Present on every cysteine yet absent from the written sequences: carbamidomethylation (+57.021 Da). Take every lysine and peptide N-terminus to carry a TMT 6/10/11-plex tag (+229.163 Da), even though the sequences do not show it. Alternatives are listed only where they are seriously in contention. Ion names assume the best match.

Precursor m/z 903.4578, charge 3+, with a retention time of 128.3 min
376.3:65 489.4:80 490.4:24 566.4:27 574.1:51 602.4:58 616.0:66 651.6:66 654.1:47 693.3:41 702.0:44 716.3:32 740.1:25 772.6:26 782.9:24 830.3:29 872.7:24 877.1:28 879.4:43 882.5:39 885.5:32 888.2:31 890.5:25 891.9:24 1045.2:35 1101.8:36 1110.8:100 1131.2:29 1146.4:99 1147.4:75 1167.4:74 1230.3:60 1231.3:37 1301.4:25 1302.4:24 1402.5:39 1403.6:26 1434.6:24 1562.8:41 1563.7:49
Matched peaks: y1 (376.3) | y2 (489.4) | y2 isotope (490.4) | b8++ (566.4) | y8++ (574.1) | y3 (602.4) | b10++ (651.6) | y9++ (654.1) | b11++ (702.0) | b4 (716.3) | y11++ (740.1) | b5 or b13++ (830.3) | b17-H2O++ (1045.2) | b18++ (1110.8) | y8 (1146.4) | y8 isotope (1147.4) | b19++ (1167.4) | b10 (1301.4) | b10 isotope (1302.4) | b11 (1402.5) | b11 isotope (1403.6) | b12 (1562.8) | b12 isotope (1563.7)
Proposed sequence: EDLENGEDVATCPSCSLIIK
Reliability: 99%
Lower-ranked matches: none found
Calculated mass: 2707.3450 Da
Error: +2.4 ppm
Explained intensity: 66%
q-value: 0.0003
Source protein: Diphthamide biosynthesis protein 3 (DPH3, Q96FX2)
Taxon: Homo sapiens
Measured neutral mass: 2707.352 Da

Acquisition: Biological source: Homo sapiens. Recorded for this sample: run type: fraction series; material: hiPSC-derived pancreatic endocrine cells and adult pancreatic islets (mixed in TMT pool); extract: basic pH reversed-phase peptide fraction. Protein cleavage by trypsin. Instrument and fragmentation method: Orbitrap Fusion, CID. MS2 resolution: low (0.5 m/z tolerance).